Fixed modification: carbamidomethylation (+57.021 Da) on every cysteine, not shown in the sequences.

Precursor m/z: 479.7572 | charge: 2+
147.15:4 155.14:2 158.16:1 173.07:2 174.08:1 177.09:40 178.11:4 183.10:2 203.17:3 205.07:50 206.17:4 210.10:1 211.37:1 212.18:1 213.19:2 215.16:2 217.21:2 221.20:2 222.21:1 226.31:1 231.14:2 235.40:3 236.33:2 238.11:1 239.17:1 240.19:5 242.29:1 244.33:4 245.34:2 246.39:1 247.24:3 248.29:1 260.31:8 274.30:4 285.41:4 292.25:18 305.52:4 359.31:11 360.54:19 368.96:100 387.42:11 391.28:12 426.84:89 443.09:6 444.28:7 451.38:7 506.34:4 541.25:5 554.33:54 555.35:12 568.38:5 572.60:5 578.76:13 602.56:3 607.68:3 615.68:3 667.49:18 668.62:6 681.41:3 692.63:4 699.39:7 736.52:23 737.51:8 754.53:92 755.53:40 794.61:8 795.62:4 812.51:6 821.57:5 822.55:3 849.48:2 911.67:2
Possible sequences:
* GFSLYMLK: 99%
Modified residues: none | Molecular formula: C46H71N9O11S | Theoretical neutral mass: 957.4994 Da | Error: +0.5 ppm | Share of listed intensity explained: 67% | Bonds covered: 7 of 7 | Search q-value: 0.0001 | Neutral mass: 957.500 Da | Order not shown by the fragments: none
Ions assigned:
* 368.96 = y6-H2O^2
* 754.53 = y6
* 554.33 = y4
* 205.07 = b2
* 755.53 = y6 iso1
* 177.09 = a2
* 736.52 = y6-H2O
* 667.49 = y5
* 292.25 = b3
* 391.28 = y3
* 555.35 = y4 iso1
* 387.42 = b4-H2O
* 794.61 = b7-H2O
* 260.31 = y2
* 699.39 = b6
* 451.38 = y7^2
* 668.62 = y5 iso1
* 812.51 = b7
* 568.38 = b5
* 795.62 = b7-H2O iso1
* 274.30 = b3-H2O
* 147.15 = y1
* 681.41 = b6-H2O

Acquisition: The digestion used trypsin. Instrument = LTQ Orbitrap Velos. Fragment tolerance: 0.5 m/z.